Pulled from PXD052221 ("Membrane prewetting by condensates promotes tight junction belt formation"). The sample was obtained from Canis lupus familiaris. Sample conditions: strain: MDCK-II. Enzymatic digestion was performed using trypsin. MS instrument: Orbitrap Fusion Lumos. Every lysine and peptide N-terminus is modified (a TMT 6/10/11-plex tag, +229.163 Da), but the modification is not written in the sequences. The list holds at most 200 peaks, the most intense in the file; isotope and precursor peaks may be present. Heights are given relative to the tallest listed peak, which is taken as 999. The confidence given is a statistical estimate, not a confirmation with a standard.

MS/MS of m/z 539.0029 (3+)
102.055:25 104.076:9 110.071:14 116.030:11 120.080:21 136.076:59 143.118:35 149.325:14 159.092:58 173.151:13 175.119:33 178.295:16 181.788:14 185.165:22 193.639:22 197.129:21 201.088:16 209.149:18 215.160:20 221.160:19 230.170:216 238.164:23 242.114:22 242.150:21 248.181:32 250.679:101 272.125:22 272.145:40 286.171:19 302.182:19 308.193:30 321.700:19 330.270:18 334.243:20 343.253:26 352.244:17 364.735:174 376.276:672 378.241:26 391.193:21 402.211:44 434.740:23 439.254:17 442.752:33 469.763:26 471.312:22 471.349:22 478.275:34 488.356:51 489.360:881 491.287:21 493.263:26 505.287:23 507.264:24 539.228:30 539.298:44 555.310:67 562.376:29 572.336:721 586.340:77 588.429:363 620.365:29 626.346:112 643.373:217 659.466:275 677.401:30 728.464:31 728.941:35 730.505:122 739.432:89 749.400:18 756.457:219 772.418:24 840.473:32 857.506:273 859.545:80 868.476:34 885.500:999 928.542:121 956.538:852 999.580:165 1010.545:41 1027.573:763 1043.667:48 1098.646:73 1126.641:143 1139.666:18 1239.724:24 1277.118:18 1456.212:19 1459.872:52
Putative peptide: RADALEAAVLK
Match confidence: near certain
Modified residues: only the fixed ones; Formula: C66[13C]8H129N17[15N]2O20; Theoretical neutral mass: 1613.9870 Da; Mass error: -0.1 ppm; Share of listed intensity explained: 82%; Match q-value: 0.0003; Order not fixed by the main ion series: A2-D3
Fragment ions:
- 102.055: Imm-E
- 193.639: b1^2
- 201.088: internal EA
- 230.170: whole tag
- 242.150: internal AAV
- 272.125: internal EAA
- 376.276: y1
- 434.740: b6-NH3^2
- 469.763: b7-H2O^2
- 471.349: y2-H2O
- 489.360: y2
- 505.287: b8-H2O^2
- 555.310: b3-NH3
- 572.336: b3
- 588.429: y3
- 620.365: b10^2
- 626.346: b4-NH3
- 643.373: b4
- 659.466: y4
- 728.464: a5
- 730.505: y5
- 739.432: b5-NH3
- 756.457: b5
- 857.506: a6
- 859.545: y6
- 868.476: b6-NH3
- 885.500: b6
- 928.542: a7
- 956.538: b7
- 999.580: a8
- 1010.545: b8-NH3
- 1027.573: b8
- 1043.667: y8
- 1098.646: a9
- 1126.641: b9
- 1239.724: b10